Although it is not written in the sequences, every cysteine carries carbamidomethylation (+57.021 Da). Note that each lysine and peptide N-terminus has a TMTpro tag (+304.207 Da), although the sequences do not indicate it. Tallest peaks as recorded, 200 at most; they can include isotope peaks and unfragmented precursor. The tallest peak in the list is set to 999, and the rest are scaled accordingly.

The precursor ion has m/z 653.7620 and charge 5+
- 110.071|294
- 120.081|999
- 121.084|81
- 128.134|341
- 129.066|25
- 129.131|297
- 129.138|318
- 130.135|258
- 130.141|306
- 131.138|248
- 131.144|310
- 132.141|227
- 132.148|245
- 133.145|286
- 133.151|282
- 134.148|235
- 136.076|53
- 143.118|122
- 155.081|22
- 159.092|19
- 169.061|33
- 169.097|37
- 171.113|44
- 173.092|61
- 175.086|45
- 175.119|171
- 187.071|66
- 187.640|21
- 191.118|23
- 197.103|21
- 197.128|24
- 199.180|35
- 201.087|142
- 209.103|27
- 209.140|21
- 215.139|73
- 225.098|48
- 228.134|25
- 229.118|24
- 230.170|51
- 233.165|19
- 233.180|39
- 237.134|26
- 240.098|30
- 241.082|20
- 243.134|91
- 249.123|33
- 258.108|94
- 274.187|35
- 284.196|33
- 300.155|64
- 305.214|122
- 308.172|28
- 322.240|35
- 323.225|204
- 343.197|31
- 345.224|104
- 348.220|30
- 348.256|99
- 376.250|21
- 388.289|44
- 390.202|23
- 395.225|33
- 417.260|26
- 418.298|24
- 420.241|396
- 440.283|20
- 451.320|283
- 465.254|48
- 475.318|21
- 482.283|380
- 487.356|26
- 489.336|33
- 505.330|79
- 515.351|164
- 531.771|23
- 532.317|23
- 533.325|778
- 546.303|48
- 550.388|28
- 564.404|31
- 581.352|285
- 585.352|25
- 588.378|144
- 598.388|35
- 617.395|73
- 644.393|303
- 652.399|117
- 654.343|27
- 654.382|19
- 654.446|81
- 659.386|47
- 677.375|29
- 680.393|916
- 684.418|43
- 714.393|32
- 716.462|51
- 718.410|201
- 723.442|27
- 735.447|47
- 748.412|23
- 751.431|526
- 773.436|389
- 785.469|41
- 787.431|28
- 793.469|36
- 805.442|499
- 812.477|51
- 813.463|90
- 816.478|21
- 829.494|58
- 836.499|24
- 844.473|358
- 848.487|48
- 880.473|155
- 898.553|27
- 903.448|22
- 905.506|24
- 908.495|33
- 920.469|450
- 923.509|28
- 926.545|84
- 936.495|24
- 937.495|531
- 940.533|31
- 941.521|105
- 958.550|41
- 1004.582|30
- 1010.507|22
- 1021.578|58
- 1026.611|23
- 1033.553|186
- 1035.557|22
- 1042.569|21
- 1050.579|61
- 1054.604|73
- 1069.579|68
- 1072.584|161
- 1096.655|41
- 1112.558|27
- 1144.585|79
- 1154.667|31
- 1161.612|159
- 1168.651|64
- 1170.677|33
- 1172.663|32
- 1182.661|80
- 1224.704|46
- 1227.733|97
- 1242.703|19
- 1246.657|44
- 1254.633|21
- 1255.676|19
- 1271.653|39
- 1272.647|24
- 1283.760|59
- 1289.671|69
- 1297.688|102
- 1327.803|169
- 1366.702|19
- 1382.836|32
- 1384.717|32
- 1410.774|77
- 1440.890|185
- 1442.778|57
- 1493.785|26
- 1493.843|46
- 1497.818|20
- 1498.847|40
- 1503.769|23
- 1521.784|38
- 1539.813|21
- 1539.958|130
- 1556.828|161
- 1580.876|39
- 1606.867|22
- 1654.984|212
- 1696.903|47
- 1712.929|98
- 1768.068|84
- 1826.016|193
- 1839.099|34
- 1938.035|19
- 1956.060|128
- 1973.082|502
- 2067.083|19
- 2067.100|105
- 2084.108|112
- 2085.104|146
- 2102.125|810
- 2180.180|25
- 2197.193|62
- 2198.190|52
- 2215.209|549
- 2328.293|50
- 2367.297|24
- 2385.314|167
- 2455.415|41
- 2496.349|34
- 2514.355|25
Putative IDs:
1. DLFAEGLLEFLRPAVQQLDSHVHAVR | 99%
Modified residues: only the fixed ones; Elemental formula: C142[13C]7H235N39[15N]2O41; Monoisotopic mass: 3263.7740 Da; Error: -0.1 ppm; Matched intensity: 69%; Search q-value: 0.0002; Protein match: SNARE-associated protein Snapin (Snapin, P60192); Position in protein: 23-48; Species: Rattus norvegicus; Observed mass: 3263.774 Da
Peaks accounted for: 110.07 [imm. H], 120.08 [imm. F], 121.08 [imm. F 13C], 128.13 [tag reporter], 129.13 [tag reporter], 129.14 [tag reporter], 130.14 [tag reporter], 130.14 [tag reporter], 131.14 [tag reporter], 131.14 [tag reporter], 132.14 [tag reporter], 132.15 [tag reporter], 133.15 [tag reporter], 133.15 [tag reporter], 134.15 [tag reporter], 143.12 [int. GL-CO], 169.06 [int. EG-H2O], 169.10 [int. PA], 171.11 [int. GL], 173.09 [int. AE-CO], 175.12 [y(1)], 187.07 [int. EG], 197.10 [int. SH-CO], 201.09 [int. AE], 209.10 [int. HA], 209.14 [int. HV-CO], 215.14 [int. LE-CO], 225.10 [int. SH], 228.13 [int. VQ], 229.12 [int. LD], 237.13 [int. HV], 240.10 [int. AEG-H2O], 243.13 [int. LE], 258.11 [int. AEG], 274.19 [y(2)], 284.20 [int. GLL], 300.16 [int. EGL], 305.21 [cleaved tag], 308.17 [int. VHA], 345.22 [y(3)], 390.20 [int. LEF], 417.26 [int. FLR], 420.24 [b(1)], 465.25 [y(4)-NH3], 482.28 [y(4)], 505.33 [a(2)], 533.33 [b(2)], 546.30 [int. EFLR], 581.35 [y(5)], 680.39 [b(3)], 718.41 [y(6)], 751.43 [b(4)], 787.43 [y(7)-H2O], 805.44 [y(7)], 880.47 [b(5)], 903.45 [y(8)-NH3], 920.47 [y(8)], 937.50 [b(6)], 1033.55 [y(9)], 1042.57 [y(18)-H2O 2+], 1050.58 [b(7)], 1144.59 [y(10)-NH3], 1161.61 [y(10)], 1271.65 [y(11)-H2O], 1272.65 [y(11)-H2O 13C], 1289.67 [y(11)], 1539.81 [y(14)-NH3], 1556.83 [y(14)], 1712.93 [y(15)], 1826.02 [y(16)], 1956.06 [y(17)-NH3], 1973.08 [y(17)], 2084.11 [y(18)-H2O], 2085.10 [y(18)-H2O 13C], 2102.13 [y(18)], 2197.19 [y(19)-H2O], 2198.19 [y(19)-H2O 13C], 2215.21 [y(19)], 2328.29 [y(20)], 2367.30 [y(21)-H2O], 2385.31 [y(21)], 2496.35 [y(22)-H2O], 2514.36 [y(22)]

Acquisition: The material is from Rattus norvegicus. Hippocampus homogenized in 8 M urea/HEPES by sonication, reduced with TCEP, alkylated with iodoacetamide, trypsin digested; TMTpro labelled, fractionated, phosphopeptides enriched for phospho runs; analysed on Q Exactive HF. Experimental condition: material: hippocampus; time: aged (70 weeks old at start); tmt mix: ethanol gavage and water gavage rats; fraction: 20. Proteins were cut into peptides with trypsin. Measured on Q Exactive HF.